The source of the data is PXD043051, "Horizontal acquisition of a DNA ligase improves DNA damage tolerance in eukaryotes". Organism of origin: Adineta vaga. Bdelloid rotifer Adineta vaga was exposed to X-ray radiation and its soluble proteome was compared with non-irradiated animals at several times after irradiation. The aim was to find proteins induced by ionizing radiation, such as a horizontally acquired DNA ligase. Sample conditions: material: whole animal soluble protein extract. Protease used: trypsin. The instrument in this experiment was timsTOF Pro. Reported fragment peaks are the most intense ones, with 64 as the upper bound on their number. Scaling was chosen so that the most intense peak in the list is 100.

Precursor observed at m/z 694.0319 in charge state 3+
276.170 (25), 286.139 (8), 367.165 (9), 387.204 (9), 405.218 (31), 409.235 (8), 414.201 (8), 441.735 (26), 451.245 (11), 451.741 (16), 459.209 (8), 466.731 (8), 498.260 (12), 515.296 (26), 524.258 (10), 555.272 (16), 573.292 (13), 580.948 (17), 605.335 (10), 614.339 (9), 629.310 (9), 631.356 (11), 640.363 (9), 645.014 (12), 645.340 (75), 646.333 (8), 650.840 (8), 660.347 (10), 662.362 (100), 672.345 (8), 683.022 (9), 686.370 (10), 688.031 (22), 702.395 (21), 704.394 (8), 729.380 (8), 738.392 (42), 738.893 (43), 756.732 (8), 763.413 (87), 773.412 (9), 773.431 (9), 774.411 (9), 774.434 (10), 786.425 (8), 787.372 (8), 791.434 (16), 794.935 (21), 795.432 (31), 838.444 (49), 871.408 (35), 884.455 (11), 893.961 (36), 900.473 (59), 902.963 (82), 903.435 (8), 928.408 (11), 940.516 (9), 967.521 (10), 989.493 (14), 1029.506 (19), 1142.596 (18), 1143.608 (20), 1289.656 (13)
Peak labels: 515.296 is y5; 662.362 is y6; 763.413 is y7; 900.473 is y8; 1029.506 is y9; 1142.596 is y10; 1289.656 is y11; 645.340 is y11^2; 738.392 is y13^2; 794.935 is y14^2; 838.444 is y15^2; 902.963 is y16^2; 645.014 is y17^3; 276.170 is b2; 405.218 is b3; 605.335 is b5; 791.434 is b7; 498.260 is y5-NH3; 441.735 is y8-H2O^2; 686.370 is y12-NH3^2; 729.380 is y13-H2O^2; 786.425 is y14-NH3^2; 893.961 is y16-H2O^2; 387.204 is b3-H2O; 773.412 is b7-H2O; 774.411 is b7-NH3; 650.840 is b11-NH3^2; 688.031 is prec-H2O^3; 738.893 is y13^2 M+1; 795.432 is y14^2 M+1; 1143.608 is y10 M+1
Ranked matches:
- FKESLSVFLEHTFGPSVR (almost certain)
Modifications: none | Elemental formula: C97H146N24O27 | Monoisotopic mass: 2079.0789 Da | Explained intensity: 72% | Backbone bonds with an ion: 12 of 17 | Observed mass: 2079.074 Da | Order not fixed by the main ion series: S6-V7, G14-R18